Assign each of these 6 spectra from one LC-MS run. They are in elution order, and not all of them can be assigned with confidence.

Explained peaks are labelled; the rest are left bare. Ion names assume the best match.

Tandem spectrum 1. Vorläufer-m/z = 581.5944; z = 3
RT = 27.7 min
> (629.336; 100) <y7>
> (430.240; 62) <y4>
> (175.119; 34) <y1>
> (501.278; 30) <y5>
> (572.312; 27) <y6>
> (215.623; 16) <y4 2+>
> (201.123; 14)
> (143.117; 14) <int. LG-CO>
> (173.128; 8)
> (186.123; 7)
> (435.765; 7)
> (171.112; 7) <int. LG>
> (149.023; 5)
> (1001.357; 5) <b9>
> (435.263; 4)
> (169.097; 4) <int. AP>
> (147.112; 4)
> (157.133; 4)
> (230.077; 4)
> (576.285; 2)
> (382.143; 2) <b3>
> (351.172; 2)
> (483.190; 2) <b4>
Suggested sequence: YAM[Oxidation]TSNSDN[Deamidated]LGAAPSAR (prob. 45%); or YAM[Oxidation]TSN[Deamidated]SDNLGAAPSAR (prob. 40%)

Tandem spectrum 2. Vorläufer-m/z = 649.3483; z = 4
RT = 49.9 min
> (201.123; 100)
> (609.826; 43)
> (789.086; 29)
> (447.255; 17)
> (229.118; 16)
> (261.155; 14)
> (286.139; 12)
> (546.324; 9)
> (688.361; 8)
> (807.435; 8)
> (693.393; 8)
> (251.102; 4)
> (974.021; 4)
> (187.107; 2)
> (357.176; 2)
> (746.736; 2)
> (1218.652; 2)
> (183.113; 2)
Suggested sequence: none found

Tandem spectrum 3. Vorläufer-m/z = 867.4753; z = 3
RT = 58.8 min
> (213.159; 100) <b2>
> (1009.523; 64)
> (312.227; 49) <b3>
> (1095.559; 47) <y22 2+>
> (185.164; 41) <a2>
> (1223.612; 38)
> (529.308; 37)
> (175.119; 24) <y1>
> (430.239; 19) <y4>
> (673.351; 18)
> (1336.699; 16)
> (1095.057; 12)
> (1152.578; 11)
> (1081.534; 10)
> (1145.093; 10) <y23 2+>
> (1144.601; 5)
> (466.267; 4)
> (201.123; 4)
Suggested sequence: VLVVGN[Deamidated]PANTNALIAASHAKDIPASR (prob. 50%)

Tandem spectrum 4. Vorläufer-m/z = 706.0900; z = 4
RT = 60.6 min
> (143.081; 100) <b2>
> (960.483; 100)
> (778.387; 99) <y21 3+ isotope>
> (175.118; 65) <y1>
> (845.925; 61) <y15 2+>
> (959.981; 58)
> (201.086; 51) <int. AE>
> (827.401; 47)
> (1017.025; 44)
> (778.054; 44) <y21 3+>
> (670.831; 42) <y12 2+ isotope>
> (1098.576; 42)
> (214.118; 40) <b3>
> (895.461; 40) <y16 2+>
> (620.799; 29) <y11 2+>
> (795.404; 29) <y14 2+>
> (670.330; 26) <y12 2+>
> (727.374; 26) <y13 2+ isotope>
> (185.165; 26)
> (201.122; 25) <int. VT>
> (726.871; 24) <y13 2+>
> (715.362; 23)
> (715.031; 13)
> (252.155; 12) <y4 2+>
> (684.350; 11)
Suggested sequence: AAAEM[Oxidation]GEQLDVTHLVTFTQ[Deamidated]SGDTARR (prob. 80%)

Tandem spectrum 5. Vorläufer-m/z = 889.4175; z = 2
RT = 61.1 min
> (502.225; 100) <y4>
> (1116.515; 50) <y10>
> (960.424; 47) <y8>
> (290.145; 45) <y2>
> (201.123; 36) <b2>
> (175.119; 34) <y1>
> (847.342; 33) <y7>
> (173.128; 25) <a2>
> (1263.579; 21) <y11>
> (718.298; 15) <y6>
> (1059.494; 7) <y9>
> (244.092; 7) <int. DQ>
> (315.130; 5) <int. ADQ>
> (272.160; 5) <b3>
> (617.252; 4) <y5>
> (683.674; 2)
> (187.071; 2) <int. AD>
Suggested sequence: SLADQFGVIETDPDN[Deamidated]R (prob. 99%)

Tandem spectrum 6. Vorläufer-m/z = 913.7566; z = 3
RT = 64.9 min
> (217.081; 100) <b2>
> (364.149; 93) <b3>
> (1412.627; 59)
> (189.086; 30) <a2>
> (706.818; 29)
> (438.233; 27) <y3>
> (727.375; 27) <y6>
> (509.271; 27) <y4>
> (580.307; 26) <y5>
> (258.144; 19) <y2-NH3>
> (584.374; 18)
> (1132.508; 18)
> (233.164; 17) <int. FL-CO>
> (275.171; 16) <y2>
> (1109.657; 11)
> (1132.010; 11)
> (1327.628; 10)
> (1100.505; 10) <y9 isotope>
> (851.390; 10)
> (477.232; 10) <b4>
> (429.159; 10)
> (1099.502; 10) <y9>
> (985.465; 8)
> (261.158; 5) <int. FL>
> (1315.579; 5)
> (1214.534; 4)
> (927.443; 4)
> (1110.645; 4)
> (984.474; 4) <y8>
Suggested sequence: SEFLFMDAKELPTEDEQFAAYQK via the M+2 peak (prob. 85%); or SEFLFMDAKELPTEDEQ[Deamidated]FAAYQK via the M+1 peak (prob. 5%)
The extra dalton could be deamidation or an isotope peak.

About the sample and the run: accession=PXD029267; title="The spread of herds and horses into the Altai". Ancient human dental calculus from Bronze and Iron Age burials was analysed by shotgun proteomics to detect dietary (dairy) proteins and their animal sources over time. Samples span the Early Bronze Age to the Late Iron Age, and some individuals were extracted twice with different protocols. Sample conditions: organism: Homo sapiens; material: dental calculus (ancient). Protease for the digest: trypsin. Instrument = Q Exactive HF.